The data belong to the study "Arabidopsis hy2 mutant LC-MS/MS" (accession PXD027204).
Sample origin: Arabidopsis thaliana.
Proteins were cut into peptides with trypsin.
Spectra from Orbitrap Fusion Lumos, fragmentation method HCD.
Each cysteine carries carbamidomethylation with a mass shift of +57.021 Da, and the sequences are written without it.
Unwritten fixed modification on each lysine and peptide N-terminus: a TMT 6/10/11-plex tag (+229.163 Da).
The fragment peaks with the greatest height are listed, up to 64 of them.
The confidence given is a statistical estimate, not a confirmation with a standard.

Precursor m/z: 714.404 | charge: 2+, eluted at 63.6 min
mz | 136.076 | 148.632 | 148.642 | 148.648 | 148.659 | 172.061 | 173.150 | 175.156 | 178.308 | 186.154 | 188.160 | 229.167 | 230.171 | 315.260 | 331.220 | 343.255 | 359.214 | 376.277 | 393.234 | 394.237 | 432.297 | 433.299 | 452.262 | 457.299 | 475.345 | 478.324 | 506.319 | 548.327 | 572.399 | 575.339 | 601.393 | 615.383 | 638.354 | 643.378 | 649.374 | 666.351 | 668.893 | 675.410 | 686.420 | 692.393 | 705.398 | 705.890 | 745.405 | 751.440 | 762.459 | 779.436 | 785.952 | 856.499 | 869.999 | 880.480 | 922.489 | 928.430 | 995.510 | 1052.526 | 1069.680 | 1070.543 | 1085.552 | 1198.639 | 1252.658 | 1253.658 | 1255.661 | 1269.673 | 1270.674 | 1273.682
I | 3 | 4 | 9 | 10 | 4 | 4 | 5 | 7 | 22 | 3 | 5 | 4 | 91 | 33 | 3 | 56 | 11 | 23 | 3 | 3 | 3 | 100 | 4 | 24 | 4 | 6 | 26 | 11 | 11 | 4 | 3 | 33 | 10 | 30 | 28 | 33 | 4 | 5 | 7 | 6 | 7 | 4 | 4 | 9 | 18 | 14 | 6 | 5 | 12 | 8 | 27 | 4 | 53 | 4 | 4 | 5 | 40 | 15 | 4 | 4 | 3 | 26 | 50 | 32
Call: LYCITDGK (confidence 99%)
Modifications: only the fixed ones | Molecular formula: C58[13C]8H108N12[15N]2O18S | Calculated mass: 1426.7896 Da | Intensity explained: 60% | Bond coverage: 7 of 7 | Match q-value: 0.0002
Ion assignments: 136.076 is imm Y, 230.171 is cleaved tag, 315.260 is a1, 343.255 is b1, 376.277 is y1, 433.299 is y2, 478.324 is a2, 506.319 is b2, 548.327 is y3, 638.354 is a3, 649.374 is y4, 666.351 is b3, 705.398 is p-H2O 2+, 705.890 is p-NH3 2+, 751.440 is a4, 762.459 is y5, 779.436 is b4, 880.480 is b5, 922.489 is y6, 995.510 is b6, 1052.526 is b7, 1085.552 is y7